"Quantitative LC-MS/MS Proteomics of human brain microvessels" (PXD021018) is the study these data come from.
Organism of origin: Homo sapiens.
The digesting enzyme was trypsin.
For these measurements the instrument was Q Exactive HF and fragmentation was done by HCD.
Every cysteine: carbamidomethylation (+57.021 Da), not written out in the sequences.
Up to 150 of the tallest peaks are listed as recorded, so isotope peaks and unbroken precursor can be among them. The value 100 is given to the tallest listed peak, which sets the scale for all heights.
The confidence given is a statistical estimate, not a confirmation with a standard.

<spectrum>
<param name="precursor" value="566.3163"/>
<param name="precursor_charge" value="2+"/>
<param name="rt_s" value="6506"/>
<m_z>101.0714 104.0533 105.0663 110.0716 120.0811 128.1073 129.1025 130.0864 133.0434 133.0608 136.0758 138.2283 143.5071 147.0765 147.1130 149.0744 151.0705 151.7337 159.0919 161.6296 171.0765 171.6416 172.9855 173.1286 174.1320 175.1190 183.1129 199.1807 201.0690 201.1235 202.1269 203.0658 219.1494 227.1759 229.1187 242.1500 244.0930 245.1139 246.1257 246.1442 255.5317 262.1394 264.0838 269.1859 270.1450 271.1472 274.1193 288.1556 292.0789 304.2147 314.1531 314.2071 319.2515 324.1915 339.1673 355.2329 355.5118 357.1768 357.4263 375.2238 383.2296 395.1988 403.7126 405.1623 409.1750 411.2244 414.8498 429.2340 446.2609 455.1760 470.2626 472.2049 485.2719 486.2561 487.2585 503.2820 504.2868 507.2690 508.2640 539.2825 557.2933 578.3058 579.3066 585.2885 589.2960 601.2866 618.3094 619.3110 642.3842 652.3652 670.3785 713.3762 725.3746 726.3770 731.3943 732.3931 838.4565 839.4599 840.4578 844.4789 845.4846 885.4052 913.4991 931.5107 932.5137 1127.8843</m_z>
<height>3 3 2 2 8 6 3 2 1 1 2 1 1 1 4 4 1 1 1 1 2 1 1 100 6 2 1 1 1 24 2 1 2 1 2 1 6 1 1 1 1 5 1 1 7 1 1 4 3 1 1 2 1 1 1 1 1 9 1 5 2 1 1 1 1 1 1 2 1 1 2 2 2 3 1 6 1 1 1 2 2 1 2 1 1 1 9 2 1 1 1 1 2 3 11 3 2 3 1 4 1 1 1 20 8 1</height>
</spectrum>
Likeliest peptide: SISLLDQLDK (near certain)
Modifications: none
Elemental formula: C49H86N12O18
Calculated monoisotopic mass: 1130.6183 Da
Error: -0.2 ppm
Share of listed intensity explained: 77%
Species: Homo sapiens
Cleavage: one end was not made by the enzyme
Order not fixed by the main ion series: S1-I2
Ion assignments: {"173.1286": "a2", "201.1235": "b2", "931.5107": "y8", "731.3943": "y6", "618.3094": "y5", "357.1768": "int(LDQ)", "932.5137": "y8 isotope", "270.1450": "b3-H2O", "503.2820": "y4", "244.0930": "int(DQ)", "174.1320": "a2 isotope", "375.2238": "y3", "262.1394": "y2", "288.1556": "b3", "147.1130": "y1", "844.4789": "y7", "486.2561": "y4-NH3", "732.3931": "y6 isotope", "129.1025": "y1-H2O", "101.0714": "Imm-Q", "383.2296": "b4-H2O", "485.2719": "y4-H2O", "314.2071": "int(ISL)", "229.1187": "int(LD)", "429.2340": "int(SLLD)", "470.2626": "int(LLDQ)", "202.1269": "b2 isotope", "130.0864": "y1-NH3", "619.3110": "y5 isotope", "472.2049": "int(DQLD)", "183.1129": "b2-H2O", "199.1807": "int(LL-CO)", "487.2585": "y4-NH3 isotope", "845.4846": "y7 isotope", "504.2868": "y4 isotope", "601.2866": "y5-NH3", "242.1500": "int(QL)", "713.3762": "y6-H2O", "913.4991": "y8-H2O", "227.1759": "int(LL)", "271.1472": "b3-H2O isotope", "245.1139": "y2-NH3"}